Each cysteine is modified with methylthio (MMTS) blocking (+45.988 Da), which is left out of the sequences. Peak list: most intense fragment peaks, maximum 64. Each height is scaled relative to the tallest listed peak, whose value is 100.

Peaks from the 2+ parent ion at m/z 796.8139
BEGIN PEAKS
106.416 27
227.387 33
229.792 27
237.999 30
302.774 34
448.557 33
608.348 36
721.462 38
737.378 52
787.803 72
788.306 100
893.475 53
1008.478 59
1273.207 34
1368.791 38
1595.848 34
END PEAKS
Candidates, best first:
1) QCCGTDGVEANYIK	60%
2) something unlisted	40%
Fragment annotation:
BEGIN PEAKS
106.416 27 ?
227.387 33 ?
229.792 27 ?
237.999 30 ?
302.774 34 ?
448.557 33 ?
608.348 36 y(5)
721.462 38 ?
737.378 52 y(6)
787.803 72 prec-H2O++
788.306 100 prec-NH3++
893.475 53 y(8)
1008.478 59 ?
1273.207 34 ?
1368.791 38 ?
1595.848 34 ?
END PEAKS

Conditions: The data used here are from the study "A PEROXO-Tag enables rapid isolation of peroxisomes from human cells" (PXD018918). The analysed material came from Homo sapiens. Sample details: strain: HEK293T; material: whole-cell lysate; extract: none (whole-cell digest); pool: Control-PEROXO and HA-PEROXO cells combined, high pH fractionated. Enzymatic digestion was performed using trypsin. The instrument in this experiment was Q Exactive HF-X.